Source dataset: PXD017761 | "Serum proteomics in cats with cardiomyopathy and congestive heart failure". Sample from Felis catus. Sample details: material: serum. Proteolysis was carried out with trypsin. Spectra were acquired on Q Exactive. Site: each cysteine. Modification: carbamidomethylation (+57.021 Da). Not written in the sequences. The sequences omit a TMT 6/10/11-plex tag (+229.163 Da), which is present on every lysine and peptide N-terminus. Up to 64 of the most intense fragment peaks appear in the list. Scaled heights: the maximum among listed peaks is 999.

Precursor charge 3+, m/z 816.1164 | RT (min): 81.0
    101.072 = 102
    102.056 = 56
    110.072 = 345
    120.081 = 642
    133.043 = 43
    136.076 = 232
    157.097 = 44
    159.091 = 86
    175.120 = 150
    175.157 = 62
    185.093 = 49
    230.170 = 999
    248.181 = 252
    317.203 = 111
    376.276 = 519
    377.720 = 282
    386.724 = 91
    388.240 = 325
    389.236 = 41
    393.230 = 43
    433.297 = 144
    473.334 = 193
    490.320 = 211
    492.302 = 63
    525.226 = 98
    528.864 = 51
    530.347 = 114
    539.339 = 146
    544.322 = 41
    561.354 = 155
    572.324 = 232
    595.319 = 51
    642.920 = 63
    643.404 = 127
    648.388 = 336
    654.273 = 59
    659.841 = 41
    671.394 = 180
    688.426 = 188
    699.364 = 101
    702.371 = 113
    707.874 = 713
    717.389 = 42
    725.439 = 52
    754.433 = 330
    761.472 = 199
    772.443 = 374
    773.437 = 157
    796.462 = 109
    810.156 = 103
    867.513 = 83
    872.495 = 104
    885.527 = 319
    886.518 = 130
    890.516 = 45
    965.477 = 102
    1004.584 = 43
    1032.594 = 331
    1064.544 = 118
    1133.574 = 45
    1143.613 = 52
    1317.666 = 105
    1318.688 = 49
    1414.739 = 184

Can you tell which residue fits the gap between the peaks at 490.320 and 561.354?
The match is alanine (A): gap 71.034, residue mass 71.037.

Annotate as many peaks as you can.
y(1) +K 376.276, y(2) +N 490.320, y(3) +A 561.354, y(4) +S 648.388, y(5) +L 761.472, y(6) +E 890.516, y(11) 1414.739, y(11)++ 707.874, b(1) +S 317.203, b(2) +A 388.240, b(4) +PS 572.324, b(5) +V 671.394, b(6) +T 772.443, b(7) +L 885.527, b(8) +F 1032.594, y(11)-NH3++ 699.364, b(6)-H2O 754.433, b(7)-H2O 867.513, PS-CO internal 157.097, PS internal 185.093, PPSNEE internal 654.273, Imm-E 102.056, Imm-F 120.081, tag ion 230.170

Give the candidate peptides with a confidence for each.
SAPSVTLFPPSNEELSANK (prob. 99%)

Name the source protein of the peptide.
Ig lambda variable (A0A291NHA9), residues 135 to 153; it is shared, with other genes numbering 20.

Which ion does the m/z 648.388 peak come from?
You are looking at y(4) at m/z 648.388, which corresponds to the last 4 residues (SANK), charge 1+.

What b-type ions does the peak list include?
b1, b2, b4, b5, b6, b7 and b8.

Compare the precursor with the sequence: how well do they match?
Taking 816.1125 as the calculated m/z, the error equals +4.8 ppm.